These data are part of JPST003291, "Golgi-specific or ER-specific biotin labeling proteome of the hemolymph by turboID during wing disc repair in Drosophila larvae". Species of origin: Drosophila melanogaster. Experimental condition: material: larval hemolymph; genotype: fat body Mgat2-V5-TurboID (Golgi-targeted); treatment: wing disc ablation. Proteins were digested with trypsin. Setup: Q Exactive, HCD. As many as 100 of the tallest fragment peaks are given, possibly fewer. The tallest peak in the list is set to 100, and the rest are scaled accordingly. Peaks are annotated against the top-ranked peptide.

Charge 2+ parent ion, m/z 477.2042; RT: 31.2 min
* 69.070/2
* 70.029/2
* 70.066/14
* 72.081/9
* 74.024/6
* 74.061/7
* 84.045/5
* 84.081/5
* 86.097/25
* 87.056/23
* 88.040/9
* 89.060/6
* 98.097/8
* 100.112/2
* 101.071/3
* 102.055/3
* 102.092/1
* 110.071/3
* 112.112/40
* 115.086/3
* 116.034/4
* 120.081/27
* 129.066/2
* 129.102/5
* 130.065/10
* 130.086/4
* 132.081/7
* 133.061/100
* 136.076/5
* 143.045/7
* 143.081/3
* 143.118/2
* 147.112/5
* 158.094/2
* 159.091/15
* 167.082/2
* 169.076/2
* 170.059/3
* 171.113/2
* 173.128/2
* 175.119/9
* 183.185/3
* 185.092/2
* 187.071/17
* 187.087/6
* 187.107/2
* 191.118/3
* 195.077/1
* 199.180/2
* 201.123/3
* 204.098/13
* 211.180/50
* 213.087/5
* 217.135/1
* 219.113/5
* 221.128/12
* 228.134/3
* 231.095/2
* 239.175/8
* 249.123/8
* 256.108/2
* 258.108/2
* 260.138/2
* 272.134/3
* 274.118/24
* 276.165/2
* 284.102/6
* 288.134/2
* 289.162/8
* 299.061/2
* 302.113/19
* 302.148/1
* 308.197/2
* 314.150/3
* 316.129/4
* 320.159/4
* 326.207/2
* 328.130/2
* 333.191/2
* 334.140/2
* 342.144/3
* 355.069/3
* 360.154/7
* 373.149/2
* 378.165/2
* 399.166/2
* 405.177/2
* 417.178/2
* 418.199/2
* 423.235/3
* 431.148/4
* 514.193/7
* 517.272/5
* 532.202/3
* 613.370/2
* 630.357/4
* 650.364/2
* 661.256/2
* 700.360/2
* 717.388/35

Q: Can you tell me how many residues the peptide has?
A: Number of residues: 8.

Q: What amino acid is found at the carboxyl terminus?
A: Asparagine, symbol N.

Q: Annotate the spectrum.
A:
74.061 → Imm-T
84.045 → Imm-E-H2O
87.056 → Imm-N
88.040 → a1
102.055 → Imm-E
116.034 → y1-NH3
120.081 → Imm-F
133.061 → y1
159.091 → Imm-W
187.071 → y2-NH3
204.098 → y2
258.108 → y3-NH3
274.118 → a2
284.102 → b2-H2O
302.113 → b2
302.148 → internal TFA-H2O
320.159 → internal TFA
360.154 → internal ETF-H2O
378.165 → internal ETF
399.166 → internal WET-H2O
405.177 → y4-NH3
417.178 → internal WET
514.193 → b4-H2O
532.202 → b4
661.256 → b5-H2O

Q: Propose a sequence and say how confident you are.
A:
  DWETFAAN | 98%

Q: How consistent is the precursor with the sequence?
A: m/z calculated: 477.2036. Resulting error: +1.2 ppm.

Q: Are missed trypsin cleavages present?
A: There are none.

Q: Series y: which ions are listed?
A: y1 and y2.

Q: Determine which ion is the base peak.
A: m/z 133.061 is y1: the last residue (N), charge 1+.